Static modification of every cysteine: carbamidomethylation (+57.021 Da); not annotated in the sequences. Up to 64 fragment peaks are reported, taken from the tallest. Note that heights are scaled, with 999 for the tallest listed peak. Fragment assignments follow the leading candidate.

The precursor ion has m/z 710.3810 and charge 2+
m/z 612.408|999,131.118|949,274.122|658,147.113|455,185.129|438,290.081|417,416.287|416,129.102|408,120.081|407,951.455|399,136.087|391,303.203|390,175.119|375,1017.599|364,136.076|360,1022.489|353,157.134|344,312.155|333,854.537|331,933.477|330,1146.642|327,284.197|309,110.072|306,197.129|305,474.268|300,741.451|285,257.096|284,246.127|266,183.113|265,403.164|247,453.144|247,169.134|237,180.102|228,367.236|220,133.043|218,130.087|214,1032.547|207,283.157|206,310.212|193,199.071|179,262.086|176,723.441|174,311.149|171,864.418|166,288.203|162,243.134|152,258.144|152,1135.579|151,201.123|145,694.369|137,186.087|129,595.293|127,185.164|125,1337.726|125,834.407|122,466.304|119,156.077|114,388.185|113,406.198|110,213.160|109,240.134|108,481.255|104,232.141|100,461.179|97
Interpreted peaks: 147.113 -> y1, 303.203 -> y3, 416.287 -> y4, 612.408 -> y6, 741.451 -> y7, 854.537 -> y8, 1017.599 -> y9, 1146.642 -> y10, 274.122 -> b2, 403.164 -> b3, 129.102 -> y1-H2O, 130.087 -> y1-NH3, 723.441 -> y7-H2O, 246.127 -> a2, 310.212 -> PVI internal, 367.236 -> PVIG internal, 388.185 -> EYL-H2O internal, 406.198 -> EYL internal, 453.144 -> CEY internal, 466.304 -> PVIGV internal, 133.043 -> immonium C(cam), 136.076 -> immonium Y
Plausible peptides:
* LCEYLEPVIGVK: almost certain
Formula: C65H106N14O19S
Calculated monoisotopic mass: 1418.7479 Da
Error: -0.3 ppm
Bonds covered: 8 of 11
Observed mass: 1418.747 Da
Order taken from the database: L1-C2, P7-V8, G10-V11

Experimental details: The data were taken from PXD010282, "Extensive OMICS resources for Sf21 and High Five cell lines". Species listed for the study: Spodoptera frugiperda and Trichoplusia ni. Conditions of this sample: strain: Sf21; material: cells; extract: tryptic peptides, high pH reversed-phase prefractionated; method: MaxQuant Andromeda peak list, HCD FTMS. Protease: trypsin. Fragment m/z values are singly charged equivalents where a charge could be assigned, and as recorded otherwise.